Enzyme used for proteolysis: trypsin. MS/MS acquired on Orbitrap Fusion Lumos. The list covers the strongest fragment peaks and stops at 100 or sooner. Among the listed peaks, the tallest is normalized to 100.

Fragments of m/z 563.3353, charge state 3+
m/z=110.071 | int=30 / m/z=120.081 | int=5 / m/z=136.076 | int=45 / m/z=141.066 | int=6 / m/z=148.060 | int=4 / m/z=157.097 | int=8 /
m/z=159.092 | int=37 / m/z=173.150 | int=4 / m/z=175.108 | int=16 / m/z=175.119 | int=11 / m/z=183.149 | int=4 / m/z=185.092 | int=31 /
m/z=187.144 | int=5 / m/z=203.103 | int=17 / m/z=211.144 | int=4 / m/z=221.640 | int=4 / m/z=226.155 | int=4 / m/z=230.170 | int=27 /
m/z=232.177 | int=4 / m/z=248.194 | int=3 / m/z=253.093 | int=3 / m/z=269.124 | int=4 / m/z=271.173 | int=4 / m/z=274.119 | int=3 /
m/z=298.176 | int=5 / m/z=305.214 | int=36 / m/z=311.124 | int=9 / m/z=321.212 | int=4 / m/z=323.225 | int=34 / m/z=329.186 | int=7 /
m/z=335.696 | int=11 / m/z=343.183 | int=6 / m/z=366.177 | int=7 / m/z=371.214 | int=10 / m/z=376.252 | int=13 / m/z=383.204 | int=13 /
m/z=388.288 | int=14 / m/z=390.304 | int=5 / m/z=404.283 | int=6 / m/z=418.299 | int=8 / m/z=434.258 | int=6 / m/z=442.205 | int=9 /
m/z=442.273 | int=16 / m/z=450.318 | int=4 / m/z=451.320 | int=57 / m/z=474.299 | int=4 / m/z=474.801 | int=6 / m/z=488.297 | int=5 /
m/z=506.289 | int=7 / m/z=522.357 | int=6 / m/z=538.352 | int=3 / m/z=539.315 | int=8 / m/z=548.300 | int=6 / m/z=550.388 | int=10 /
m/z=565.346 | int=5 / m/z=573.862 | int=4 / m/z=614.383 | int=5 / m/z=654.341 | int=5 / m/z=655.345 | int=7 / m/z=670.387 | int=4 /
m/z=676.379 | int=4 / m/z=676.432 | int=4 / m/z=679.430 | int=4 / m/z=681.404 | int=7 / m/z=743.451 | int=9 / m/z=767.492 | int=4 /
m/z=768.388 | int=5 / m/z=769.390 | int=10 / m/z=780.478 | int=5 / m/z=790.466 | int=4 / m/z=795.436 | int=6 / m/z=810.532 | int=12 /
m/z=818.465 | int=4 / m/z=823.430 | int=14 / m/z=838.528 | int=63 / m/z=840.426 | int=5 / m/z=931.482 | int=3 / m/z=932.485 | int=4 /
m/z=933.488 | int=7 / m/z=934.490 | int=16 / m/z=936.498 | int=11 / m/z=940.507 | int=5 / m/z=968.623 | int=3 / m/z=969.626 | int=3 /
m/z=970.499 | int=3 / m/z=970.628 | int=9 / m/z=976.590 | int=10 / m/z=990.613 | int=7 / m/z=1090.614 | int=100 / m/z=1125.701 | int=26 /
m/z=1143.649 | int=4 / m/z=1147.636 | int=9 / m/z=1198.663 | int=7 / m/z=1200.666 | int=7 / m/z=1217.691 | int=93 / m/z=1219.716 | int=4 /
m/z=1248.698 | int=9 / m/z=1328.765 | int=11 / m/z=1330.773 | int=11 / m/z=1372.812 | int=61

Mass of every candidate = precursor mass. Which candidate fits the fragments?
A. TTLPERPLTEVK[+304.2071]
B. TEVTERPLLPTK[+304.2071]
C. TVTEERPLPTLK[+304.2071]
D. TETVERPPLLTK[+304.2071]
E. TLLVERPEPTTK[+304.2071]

A. Matched b and y fragment ions: 10 for A, 1 for B, 1 for C, 1 for D and 1 for E.

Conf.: 0.99
Fragment annotation: 175.11 is a2+, 185.09 is b2-H2O+, 203.10 is b2+, 298.18 is b3-H2O+, 305.21 is whole tag, 451.32 is y1+, 550.39 is y2+, 565.35 is y7-NH3++, 573.86 is y7++, 679.43 is y3+, 743.45 is y10++, 780.48 is y4+, 795.44 is b7+, 990.61 is y6+, 1372.81 is y9+